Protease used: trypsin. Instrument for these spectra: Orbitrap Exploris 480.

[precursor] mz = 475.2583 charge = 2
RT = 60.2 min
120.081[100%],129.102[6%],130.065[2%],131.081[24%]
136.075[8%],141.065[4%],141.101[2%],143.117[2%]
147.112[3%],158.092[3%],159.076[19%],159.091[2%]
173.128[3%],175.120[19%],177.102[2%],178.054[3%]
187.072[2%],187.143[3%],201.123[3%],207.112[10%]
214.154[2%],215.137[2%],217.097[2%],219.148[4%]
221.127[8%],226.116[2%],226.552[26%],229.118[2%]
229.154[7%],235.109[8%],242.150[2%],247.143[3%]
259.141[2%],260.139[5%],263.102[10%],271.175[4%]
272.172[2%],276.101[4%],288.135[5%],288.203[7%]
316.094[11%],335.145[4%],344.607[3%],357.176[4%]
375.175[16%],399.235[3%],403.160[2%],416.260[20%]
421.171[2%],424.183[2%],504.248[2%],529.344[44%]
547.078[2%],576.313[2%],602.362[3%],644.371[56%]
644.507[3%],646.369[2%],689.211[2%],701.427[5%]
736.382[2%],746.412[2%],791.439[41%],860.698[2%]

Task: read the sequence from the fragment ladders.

The 2+ precursor ion, m/z 475.2583, has neutral mass 948.502 Da.

y-ion series, C-terminus onward, starting at 19.018 (water plus a proton):
y1 175.120: +156.102 = R
y2 288.203: +113.083 = L/I
y3 416.260: +128.057 = Q
y4 529.344: +113.084 = L/I
y5 644.371: +115.027 = D
y6 791.439: +147.068 = F
Delta mass, final y ion to intact peptide (MH+): 158.07 = a gap consistent with A + S, or G + T

From the N-terminus, the b series, with one proton (1.007) as its origin:
b2 159.076: +158.069 = a gap consistent with A + S, or G + T
b4 421.171: +262.095 = a gap consistent with D + F, or M + M

Putting the steps together: {158.069}FDLQLR. This is not a full sequence. Any L could be I.

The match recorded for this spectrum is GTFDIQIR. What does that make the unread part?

158.069: GT, 158.069 by calculation
Total: 948.503 Da calculated, 948.502 Da from the precursor.

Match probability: 0.99
Peak identities: 120.08 Imm-F | 644.37 y5 | 529.34 y4 | 791.44 y6 | 131.08 a2 | 416.26 y3 | 159.08 b2 | 175.12 y1 | 263.10 int. FD | 235.11 int. FD-CO | 288.20 y2 | 288.14 b3-H2O | 271.18 y2-NH3 | 357.18 int. DIQ | 141.07 b2-H2O | 158.09 y1-NH3 | 399.24 y3-NH3 | 201.12 int. DI-CO | 403.16 b4-H2O | 229.12 int. DI | 504.25 int. FDIQ | 242.15 int. IQ | 214.15 int. IQ-CO | 421.17 b4